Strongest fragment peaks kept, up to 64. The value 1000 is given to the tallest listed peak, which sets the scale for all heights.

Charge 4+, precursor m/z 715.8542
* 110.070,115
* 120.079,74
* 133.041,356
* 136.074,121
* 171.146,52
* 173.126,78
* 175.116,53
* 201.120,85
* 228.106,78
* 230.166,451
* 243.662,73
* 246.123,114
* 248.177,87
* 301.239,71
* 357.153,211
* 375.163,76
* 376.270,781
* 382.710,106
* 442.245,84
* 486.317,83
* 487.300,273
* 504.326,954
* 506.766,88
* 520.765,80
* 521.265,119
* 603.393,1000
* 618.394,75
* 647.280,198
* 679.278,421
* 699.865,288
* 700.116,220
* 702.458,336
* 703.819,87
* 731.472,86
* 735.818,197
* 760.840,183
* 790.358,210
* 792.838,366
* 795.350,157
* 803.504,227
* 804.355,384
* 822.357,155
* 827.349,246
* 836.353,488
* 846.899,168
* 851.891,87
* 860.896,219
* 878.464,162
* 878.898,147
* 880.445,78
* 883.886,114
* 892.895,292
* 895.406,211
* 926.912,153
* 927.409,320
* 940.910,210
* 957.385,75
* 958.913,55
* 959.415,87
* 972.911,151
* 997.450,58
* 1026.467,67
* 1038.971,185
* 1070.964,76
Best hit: [TMT6plex]-M[Oxidation]GFC[Carbamidomethyl]TDREDINSLC[Carbamidomethyl]LTVVQK[TMT6plex], 99%
Calculated monoisotopic mass: 2859.4335 Da
Precursor mass error: -16.0 ppm
Matched intensity: 57%
Protein match: Hydroxymethylglutaryl-CoA synthase, cytoplasmic (Hmgcs1, Q8JZK9)
Residues: 56-75
Species: Mus musculus
Peaks accounted for: 120.079 imm F | 133.041 imm C(cam) | 173.126 int(SL-CO) | 201.120 int(SL) | 230.166 tag ion | 357.153 int(C[Carbamidomethyl]LT-H2O) | 375.163 int(C[Carbamidomethyl]LT) | 376.270 y1+ | 486.317 y2-H2O+ | 487.300 y2-NH3+ | 504.326 y2+ | 603.393 y3+ | 679.278 b9++ | 702.458 y4+ | 735.818 b10++ | 792.838 b11++ | 803.504 y5+ | 827.349 b12-H2O++ | 836.353 b12++ | 883.886 b13-H2O++ | 892.895 b13++ | 957.385 b6+ | 972.911 b14++ | 1070.964 b16-H2O++

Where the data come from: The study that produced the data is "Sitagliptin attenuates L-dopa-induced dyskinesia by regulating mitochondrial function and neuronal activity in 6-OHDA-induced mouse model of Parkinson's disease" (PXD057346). The specimen is from Mus musculus. Sample details: run type: fraction series; material: striatum; mixed conditions: vehicle + L-dopa and sitagliptin + L-dopa; fraction: fraction 03. Enzyme: trypsin. Fragment spectra were generated by HCD and measured on Orbitrap Exploris 240.